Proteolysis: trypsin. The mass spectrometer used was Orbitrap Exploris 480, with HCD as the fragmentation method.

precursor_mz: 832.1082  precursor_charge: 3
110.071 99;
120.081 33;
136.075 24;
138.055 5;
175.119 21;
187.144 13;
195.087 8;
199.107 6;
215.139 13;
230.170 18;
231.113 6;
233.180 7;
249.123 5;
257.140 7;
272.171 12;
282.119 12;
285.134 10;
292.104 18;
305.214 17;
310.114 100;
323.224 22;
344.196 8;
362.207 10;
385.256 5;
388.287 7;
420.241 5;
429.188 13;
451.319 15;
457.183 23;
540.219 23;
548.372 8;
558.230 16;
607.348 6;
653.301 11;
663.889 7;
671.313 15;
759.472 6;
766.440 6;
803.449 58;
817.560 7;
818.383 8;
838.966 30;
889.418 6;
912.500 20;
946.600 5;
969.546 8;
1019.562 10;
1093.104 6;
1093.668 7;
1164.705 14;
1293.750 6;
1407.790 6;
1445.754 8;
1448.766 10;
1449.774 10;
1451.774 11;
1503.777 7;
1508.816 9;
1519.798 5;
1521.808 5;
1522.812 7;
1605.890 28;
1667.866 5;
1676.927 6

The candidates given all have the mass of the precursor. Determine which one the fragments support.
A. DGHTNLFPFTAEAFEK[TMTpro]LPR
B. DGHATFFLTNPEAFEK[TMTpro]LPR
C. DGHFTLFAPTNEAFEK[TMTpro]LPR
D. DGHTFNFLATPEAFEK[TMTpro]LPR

C.

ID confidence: 0.99
Peak annotations: 310.114 [b3]; 110.071 [immonium H]; 803.449 [y11²⁺]; 120.081 [immonium F]; 838.966 [y12²⁺]; 1605.890 [y11]; 540.219 [b5-H2O]; 457.183 [b4]; 175.119 [y1]; 912.500 [y13²⁺]; 292.104 [b3-H2O]; 305.214 [whole tag]; 558.230 [b5]; 671.313 [b6]; 1164.705 [y7]; 187.144 [TL-CO internal]; 429.188 [a4]; 215.139 [TL internal]; 282.119 [a3]; 272.171 [y2]; 653.301 [b6-H2O]; 285.134 [HF internal]; 362.207 [FTL internal]; 1019.562 [y15²⁺]; 344.196 [FTL-H2O internal]; 818.383 [b7]; 195.087 [GH internal]; 257.140 [HF-CO internal]; 1093.668 [y6]; 817.560 [y4]; 1676.927 [y12]; 231.113 [FT-H2O internal]; 1407.790 [y9]; 889.418 [b8]; 1293.750 [y8]; 199.107 [PT internal]; 1093.104 [y16²⁺]; 385.256 [y3]; 946.600 [y5]; 249.123 [FT internal]